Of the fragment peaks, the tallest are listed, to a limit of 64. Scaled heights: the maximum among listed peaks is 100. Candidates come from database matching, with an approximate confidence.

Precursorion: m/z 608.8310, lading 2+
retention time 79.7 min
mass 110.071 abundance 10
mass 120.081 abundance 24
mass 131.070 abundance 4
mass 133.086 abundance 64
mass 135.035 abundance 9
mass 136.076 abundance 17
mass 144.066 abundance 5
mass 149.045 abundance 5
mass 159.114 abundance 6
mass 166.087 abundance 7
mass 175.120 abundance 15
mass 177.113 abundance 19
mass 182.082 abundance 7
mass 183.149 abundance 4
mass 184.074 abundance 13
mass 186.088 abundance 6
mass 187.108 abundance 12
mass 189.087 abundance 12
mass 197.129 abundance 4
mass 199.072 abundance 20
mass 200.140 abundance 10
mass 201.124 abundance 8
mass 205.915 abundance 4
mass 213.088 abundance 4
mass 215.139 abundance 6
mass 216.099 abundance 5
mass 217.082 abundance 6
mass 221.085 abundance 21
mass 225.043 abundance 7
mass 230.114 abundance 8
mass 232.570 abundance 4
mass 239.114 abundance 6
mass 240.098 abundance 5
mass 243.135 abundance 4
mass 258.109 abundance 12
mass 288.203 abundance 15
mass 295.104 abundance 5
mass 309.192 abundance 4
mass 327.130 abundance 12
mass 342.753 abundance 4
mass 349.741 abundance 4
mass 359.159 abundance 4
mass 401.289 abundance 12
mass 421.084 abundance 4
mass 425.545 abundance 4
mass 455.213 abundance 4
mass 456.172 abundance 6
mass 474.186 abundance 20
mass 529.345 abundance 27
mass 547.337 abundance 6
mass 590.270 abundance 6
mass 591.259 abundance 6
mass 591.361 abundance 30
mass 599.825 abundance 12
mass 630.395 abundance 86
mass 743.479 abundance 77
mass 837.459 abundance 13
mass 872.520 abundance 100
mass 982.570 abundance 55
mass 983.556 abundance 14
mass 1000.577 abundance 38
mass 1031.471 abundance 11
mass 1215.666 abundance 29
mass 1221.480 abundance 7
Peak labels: {"y1 +R": 175.120, "y2 +L": 288.203, "y3 +I": 401.289, "y4 +Q": 529.345, "y5 +T": 630.395, "y6 +L": 743.479, "y7 +E": 872.520, "y8 +Q": 1000.577, "b2 +DT": 217.082, "b4 +QE": 474.186, "y8-18": 982.570, "y8-17": 983.556, "b2-18": 199.072, "b3-18": 327.130, "b4-18": 456.172, "a2": 189.087, "precursor-18(2+)": 599.825, "int. LT-18": 197.129, "int. LT": 215.139, "int. TQ": 230.114, "int. QE-18": 240.098, "int. EL": 243.135, "int. QE": 258.109, "int. TQE": 359.159}
First choice: DTQELTQILR (secure)
Modifications: none; Monoisotopic mass: 1215.6459 Da; Precursor error: +1.3 ppm; Intensity explained: 58%; From protein: Synaptosomal-associated protein 47 (SNAP47, Q5SQN1); Protein's organism: Homo sapiens; Precursor neutral mass: 1215.647 Da

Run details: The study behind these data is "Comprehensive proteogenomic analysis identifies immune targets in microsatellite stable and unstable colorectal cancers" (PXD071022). Sample origin: Homo sapiens. Sample details: material: primary tumor tissue (colon); clinical group: colorectal adenocarcinoma; extract: HLA class I peptides (W6/32 immunoprecipitation). The samples were not digested with a protease. Mass spectrometer: Orbitrap Ascend.